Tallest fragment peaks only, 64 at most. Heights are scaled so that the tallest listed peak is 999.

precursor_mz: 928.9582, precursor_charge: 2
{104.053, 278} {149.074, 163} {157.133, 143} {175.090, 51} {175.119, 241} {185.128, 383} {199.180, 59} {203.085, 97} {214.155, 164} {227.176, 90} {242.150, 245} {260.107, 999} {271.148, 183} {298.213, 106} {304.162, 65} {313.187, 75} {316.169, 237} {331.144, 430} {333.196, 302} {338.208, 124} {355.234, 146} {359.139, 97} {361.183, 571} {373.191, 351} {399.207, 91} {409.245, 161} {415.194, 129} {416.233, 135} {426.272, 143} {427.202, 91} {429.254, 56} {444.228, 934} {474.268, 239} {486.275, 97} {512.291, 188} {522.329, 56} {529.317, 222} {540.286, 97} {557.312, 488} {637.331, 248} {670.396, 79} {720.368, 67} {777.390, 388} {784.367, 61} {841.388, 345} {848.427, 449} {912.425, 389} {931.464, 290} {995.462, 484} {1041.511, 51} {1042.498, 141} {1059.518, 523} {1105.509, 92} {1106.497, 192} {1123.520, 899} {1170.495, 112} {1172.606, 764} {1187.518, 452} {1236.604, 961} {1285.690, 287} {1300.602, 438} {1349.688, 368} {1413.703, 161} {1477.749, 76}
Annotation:
175.119	y1
304.162	y2
361.183	y3
474.268	y4
637.331	y5
784.367	y6
841.388	y7
912.425	y8
1187.518	y10
1300.602	y11
185.128	b2
316.169	b3
444.228	b4
557.312	b5
670.396	b6
720.368	y6-64
777.390	y7-64
848.427	y8-64
995.462	y9-64
1123.520	y10-64
1170.495	y10-17
1236.604	y11-64
1349.688	y12-64
1477.749	y13-64
427.202	b4-17
540.286	b5-17
157.133	a2
416.233	a4
529.317	a5
331.144	internal AMQ
355.234	internal QII
373.191	internal MQI
486.275	internal MQII
104.053	immonium M
Sequence: LAMQIIQM(ox)AGM(ox)YLGER (0.99)
Modifications: oxidation on M8 and oxidation on M11; Formula: C79H133N21O24S3; Calculated mass: 1855.8994 Da; Mass error: +1.3 ppm; Explained intensity: 64%; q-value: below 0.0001; Neutral mass: 1855.902 Da

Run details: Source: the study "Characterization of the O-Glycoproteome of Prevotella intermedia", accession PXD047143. The sample was taken from Prevotella intermedia ATCC 25611 = DSM 20706. Experimental condition: strain: ATCC 25611. Peptides were produced with trypsin as the protease. Source instrument: Orbitrap Fusion Lumos.